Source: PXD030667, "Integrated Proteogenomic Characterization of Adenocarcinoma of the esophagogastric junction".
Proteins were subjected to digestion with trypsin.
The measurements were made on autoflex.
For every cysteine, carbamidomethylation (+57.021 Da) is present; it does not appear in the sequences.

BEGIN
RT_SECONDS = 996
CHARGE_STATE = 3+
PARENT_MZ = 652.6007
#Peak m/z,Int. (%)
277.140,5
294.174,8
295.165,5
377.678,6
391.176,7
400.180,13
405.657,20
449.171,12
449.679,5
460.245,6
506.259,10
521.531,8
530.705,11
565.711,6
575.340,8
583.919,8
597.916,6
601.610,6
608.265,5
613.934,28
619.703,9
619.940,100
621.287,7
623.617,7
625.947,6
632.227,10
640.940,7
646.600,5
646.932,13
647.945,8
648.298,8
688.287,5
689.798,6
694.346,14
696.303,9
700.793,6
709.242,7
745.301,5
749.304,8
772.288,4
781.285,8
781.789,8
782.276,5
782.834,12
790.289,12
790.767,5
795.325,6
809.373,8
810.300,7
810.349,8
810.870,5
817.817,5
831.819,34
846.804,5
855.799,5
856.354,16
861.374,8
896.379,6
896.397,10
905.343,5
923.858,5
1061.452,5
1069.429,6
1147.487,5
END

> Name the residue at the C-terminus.
K (lysine).

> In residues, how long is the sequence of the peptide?
Peptide length = 16 residues.

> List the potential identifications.
1. HRPS[+79.9663]DHSYSDSTEMVK, strong, 95%

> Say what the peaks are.
y4: 506.259
y6: 694.346
y7: 809.373
y8: 896.397
y14 2+: 831.819
b6: 810.300
b6 2+: 405.657
b7 2+: 449.171
b8 2+: 530.705
b13 2+: 790.289
b14 2+: 855.799
b15 2+: 905.343
y14-H3PO4 2+: 782.834
b2-NH3: 277.140
b4-H3PO4: 460.245
b7-H3PO4 2+: 400.180
b9-NH3 2+: 565.711
b13-H2O 2+: 781.285
b13-NH3 2+: 781.789
b14-H2O 2+: 846.804
b15-H3PO4 2+: 856.354
p-H3PO4 3+: 619.940
p-H2O 3+: 646.600
p-NH3 3+: 646.932

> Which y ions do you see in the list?
y4, y6, y7, y8 and y14.

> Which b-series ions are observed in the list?
b6, b7, b8, b13, b14 and b15.

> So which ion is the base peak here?
The annotation at m/z 619.940 is p-H3PO4 3+, which stands for the whole peptide after loss of phosphoric acid.